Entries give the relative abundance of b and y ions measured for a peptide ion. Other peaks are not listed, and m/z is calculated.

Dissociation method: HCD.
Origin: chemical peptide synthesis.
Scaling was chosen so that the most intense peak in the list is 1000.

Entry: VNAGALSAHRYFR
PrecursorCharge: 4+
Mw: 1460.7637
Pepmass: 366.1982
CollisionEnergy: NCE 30
moz: [175.119,214.119,312.831,321.180,322.187,342.177,350.526,389.709,413.214,425.228,468.744,485.251,525.286,526.298,560.804,589.315,624.833,641.352]
h: [185,92,19,17,40,13,12,160,15,236,1000,58,445,84,265,818,149,11]
ann: ["y1","b2","y7³⁺","y4²⁺","y2","b4","y8³⁺","y5²⁺","b5","y6²⁺","y7²⁺","y3","y8²⁺","b6","y9²⁺","y10²⁺","y11²⁺","y4"]

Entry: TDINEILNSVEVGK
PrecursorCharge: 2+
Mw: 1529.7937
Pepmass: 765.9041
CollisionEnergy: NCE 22
moz: [147.113,204.134,217.082,303.203,330.166,432.245,444.209,531.314,573.251,618.346,657.867,686.336,732.389,799.420,845.473,913.463,958.557,1087.599,1099.563,1201.642,1228.606,1327.674]
h: [134,612,161,229,183,304,140,71,507,223,322,400,630,204,1000,116,584,186,90,354,98,202]
ann: ["y1","y2","b2","y3","b3","y4","b4","y5","b5","y6","y12²⁺","b6","y7","b7","y8","b8","y9","y10","b10","y11","b11","b12"]

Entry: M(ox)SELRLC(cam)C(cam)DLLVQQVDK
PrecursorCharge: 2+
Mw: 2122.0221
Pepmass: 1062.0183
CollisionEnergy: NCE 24
moz: [262.140,361.208,489.267,617.325,704.325,716.394,880.463,881.918,931.452,942.562,988.966,1181.475,1294.559,1407.643,1506.711,1634.770,1762.828,1976.924]
h: [143,121,84,218,102,108,170,175,1000,261,350,257,110,179,415,176,89,89]
ann: ["y2","y3","y4","y5","b11²⁺","y6","y14²⁺","b14²⁺","b15²⁺","y8","b16²⁺","b9","b10","b11","b12","b13","b14","b16"]

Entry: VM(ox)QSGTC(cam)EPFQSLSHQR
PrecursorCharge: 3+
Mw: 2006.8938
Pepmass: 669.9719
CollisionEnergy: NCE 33
moz: [175.119,247.111,264.138,303.178,375.170,440.236,462.202,527.268,550.286,640.353,694.822,727.385,773.857,817.373,855.443,881.402,909.344,1002.512,1099.564,1228.607,1388.638]
h: [255,331,43,176,141,185,48,594,596,166,59,731,64,184,514,161,59,155,1000,75,47]
ann: ["y1","b2","y4²⁺","y2","b3","y3","b4","y4","y9²⁺","y5","y11²⁺","y6","y13²⁺","y14²⁺","y7","y15²⁺","b8","y8","y9","y10","y11"]

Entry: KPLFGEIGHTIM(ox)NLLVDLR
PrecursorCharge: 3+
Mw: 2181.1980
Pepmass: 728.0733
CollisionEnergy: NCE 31
moz: [175.119,226.155,288.203,339.239,403.230,486.307,490.272,495.276,502.298,540.795,543.329,551.818,597.338,602.342,615.382,670.855,670.871,672.372,699.382,727.877,755.924,784.419,820.445,840.961,842.509,848.956,890.495,922.490,948.008,979.032,979.536,989.545,1027.559,1080.584,1102.629,1193.668,1203.677,1340.703,1340.735,1397.757]
h: [77,105,1000,63,65,60,104,11,84,166,9,4,41,5,155,103,103,39,30,106,28,104,6,56,153,78,64,128,106,82,155,135,127,20,48,13,49,11,11,12]
ann: ["y1","b2","y2","b3","y3","b4","b9²⁺","y8²⁺","y4","b10²⁺","b5","y9²⁺","b11²⁺","y10²⁺","y5","b12²⁺","y11²⁺","b6","y12²⁺","b13²⁺","y13²⁺","b14²⁺","y14²⁺","b15²⁺","y7","y15²⁺","b16²⁺","y16²⁺","b17²⁺","y17²⁺","b9","y8","y18²⁺","b10","y9","b11","y10","b12","y11","y12"]

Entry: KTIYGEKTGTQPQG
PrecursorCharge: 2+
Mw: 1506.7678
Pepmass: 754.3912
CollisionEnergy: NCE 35
moz: [204.098,230.150,301.151,343.234,429.209,506.297,540.290,563.319,604.320,652.846,688.326,690.344,692.361,716.875,816.421,820.456,921.504,945.464,1002.485,1079.573,1165.548,1207.632,1278.632,1379.680]
h: [107,59,1000,72,20,59,6,19,30,45,29,10,72,64,40,47,22,21,92,50,81,266,37,25]
ann: ["y2","b2","y3","b3","y4","b4","b10²⁺","b5","b11²⁺","b12²⁺","y7","y13²⁺","b6","b13²⁺","y8","b7","b8","y9","y10","b10","y11","b11","y12","y13"]

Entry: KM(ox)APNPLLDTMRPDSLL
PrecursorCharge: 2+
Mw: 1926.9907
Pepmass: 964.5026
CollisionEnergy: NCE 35
moz: [276.138,347.175,544.298,558.270,685.871,700.399,768.407,791.419,826.937,831.439,898.955,932.487,996.518,1047.514,1160.598,1273.682,1370.735,1484.778,1581.830,1652.868]
h: [100,190,102,99,70,65,21,83,30,58,27,1000,42,287,246,65,376,37,111,33]
ann: ["b2","b3","y5","b5","y12²⁺","y6","b7","y14²⁺","y15²⁺","y7","b16²⁺","y8","b9","y9","y10","y11","y12","y13","y14","y15"]

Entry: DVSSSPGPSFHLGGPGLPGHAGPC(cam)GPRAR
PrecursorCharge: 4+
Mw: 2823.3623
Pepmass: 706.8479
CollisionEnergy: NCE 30
moz: [175.119,215.103,246.156,302.135,360.182,411.540,435.722,471.240,476.199,539.770,568.281,616.807,621.988,663.310,671.011,671.326,701.860,732.373,750.386,751.380,778.897,783.731,807.408,812.742,813.415,841.752,863.950,870.436,870.763,932.479,941.473,1006.013,1049.529,1098.056,1126.566,1135.554,1175.093]
h: [62,346,16,98,22,60,35,45,13,24,21,281,59,16,24,13,17,218,117,254,118,1000,670,188,159,39,310,30,127,272,25,64,48,66,77,13,67]
ann: ["y1","b2","y2","b3","y10³⁺","y12³⁺","y8²⁺","y9²⁺","b5","y10²⁺","y11²⁺","y12²⁺","y19³⁺","b14²⁺","y20³⁺","b22³⁺","y14²⁺","y22³⁺","y15²⁺","y23³⁺","y16²⁺","y24³⁺","y17²⁺","y25³⁺","y7","y26³⁺","y18²⁺","y8","y27³⁺","y19²⁺","y9","y20²⁺","y21²⁺","y22²⁺","y23²⁺","y11","y24²⁺"]

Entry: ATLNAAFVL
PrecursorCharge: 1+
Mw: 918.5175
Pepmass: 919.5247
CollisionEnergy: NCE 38
moz: [173.092,231.170,286.176,400.219,471.256,542.293,689.362]
h: [637,209,104,905,1000,240,99]
ann: ["b2","y2","b3","b4","b5","b6","b7"]

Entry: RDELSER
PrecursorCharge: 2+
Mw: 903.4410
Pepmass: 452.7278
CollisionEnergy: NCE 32
moz: [175.119,272.135,401.178,504.278,601.294,730.337,748.347]
h: [1000,181,181,176,226,349,322]
ann: ["y1","b2","b3","y4","b5","b6","y6"]

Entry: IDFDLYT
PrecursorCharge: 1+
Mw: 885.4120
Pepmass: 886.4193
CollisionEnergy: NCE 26
moz: [229.118,376.187,491.214,604.298,658.308,767.361]
h: [66,209,1000,951,202,981]
ann: ["b2","b3","b4","b5","y5","b6"]